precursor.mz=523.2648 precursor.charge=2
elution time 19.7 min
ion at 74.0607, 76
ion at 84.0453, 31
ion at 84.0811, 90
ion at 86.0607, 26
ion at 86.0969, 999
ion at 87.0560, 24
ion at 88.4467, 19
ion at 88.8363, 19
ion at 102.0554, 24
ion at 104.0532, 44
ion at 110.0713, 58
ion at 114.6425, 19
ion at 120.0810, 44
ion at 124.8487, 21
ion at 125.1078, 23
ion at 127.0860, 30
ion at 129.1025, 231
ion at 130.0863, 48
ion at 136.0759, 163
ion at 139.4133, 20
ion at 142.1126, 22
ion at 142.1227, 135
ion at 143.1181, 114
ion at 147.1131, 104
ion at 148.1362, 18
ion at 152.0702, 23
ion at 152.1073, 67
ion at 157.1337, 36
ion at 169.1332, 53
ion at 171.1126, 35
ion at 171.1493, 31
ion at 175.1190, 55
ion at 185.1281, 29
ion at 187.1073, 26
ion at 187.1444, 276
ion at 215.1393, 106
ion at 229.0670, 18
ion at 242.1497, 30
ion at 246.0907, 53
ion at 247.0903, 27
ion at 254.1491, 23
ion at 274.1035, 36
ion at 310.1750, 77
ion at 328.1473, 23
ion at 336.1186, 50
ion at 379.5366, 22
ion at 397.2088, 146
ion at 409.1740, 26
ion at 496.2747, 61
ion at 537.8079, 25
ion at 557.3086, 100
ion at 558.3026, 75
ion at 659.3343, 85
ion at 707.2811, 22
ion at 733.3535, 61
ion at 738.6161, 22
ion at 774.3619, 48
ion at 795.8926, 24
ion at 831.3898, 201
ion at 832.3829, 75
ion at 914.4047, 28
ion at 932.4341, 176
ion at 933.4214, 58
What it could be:
* LTGDYVSYK - high, 99%
Molecular formula: C48H72N10O16
Calculated monoisotopic mass: 1044.5128 Da
Mass error: +2.2 ppm
Matched intensity: 64%
Bond coverage: 8 of 8
Species: Anaerostipes caccae
Residues the ladder does not order: none
Assigned peaks:
74.0607 imm(T)
84.0811 imm(K-NH3)
86.0969 imm(L/I)
129.1025 y1-H2O
130.0863 y1-NH3
136.0759 imm(Y)
147.1131 y1
187.1073 VS internal
187.1444 a2
215.1393 b2
254.1491 b3-H2O
274.1035 TGD internal
310.1750 y2
336.1186 GDY internal
397.2088 y3
496.2747 y4
659.3343 y5
774.3619 y6
831.3898 y7
932.4341 y8

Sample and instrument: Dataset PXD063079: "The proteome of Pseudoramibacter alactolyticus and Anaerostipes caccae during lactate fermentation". Organisms in this study: Anaerostipes caccae and Pseudoramibacter alactolyticus. Experimental condition: material: cells; time: mid-exponential phase. enzyme=trypsin. Data were collected with HCD fragmentation on Q Exactive.